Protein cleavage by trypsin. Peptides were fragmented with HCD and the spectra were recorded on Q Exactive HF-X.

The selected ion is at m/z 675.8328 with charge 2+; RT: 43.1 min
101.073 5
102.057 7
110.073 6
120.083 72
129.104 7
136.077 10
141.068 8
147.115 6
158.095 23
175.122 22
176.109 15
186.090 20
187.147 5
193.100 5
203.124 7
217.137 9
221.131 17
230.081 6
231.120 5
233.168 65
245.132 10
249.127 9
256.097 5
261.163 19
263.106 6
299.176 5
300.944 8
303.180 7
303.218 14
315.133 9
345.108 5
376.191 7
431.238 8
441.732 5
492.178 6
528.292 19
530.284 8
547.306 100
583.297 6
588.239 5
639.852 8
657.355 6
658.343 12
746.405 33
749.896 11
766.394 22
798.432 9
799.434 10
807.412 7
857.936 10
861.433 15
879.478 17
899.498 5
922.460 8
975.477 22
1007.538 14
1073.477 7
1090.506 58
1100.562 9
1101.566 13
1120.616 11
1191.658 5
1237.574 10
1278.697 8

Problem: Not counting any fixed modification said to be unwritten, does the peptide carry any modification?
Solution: No reportable modification.

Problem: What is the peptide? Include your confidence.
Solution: IFDNDAQPFQR
Confidence in the match: 0.99
Competing matches: none

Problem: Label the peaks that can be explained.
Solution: Q immonium = 101.073; F immonium = 120.083; y1-NH3 = 158.095; y1 = 175.122; internal PF-CO = 217.137; internal DN = 230.081; a2 = 233.168; internal PF = 245.132; b2 = 261.163; internal FD = 263.106; y2 = 303.180; internal DAQ = 315.133; internal DND = 345.108; b3 = 376.191; internal FDND = 492.178; y4-NH3 = 530.284; y4 = 547.306; b5-NH3 = 588.239; y5-NH3 = 658.343; y6 = 746.405; y7 = 861.433; y8 = 975.477; y9-NH3 = 1073.477; y9 = 1090.506; y10 = 1237.574

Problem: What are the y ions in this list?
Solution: y1, y2, y4, y6, y7, y8, y9 and y10.

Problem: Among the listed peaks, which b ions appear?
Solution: b2 and b3.

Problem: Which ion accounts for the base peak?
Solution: Identity of m/z 547.306: y4 - the last 4 residues (PFQR), charge 1+.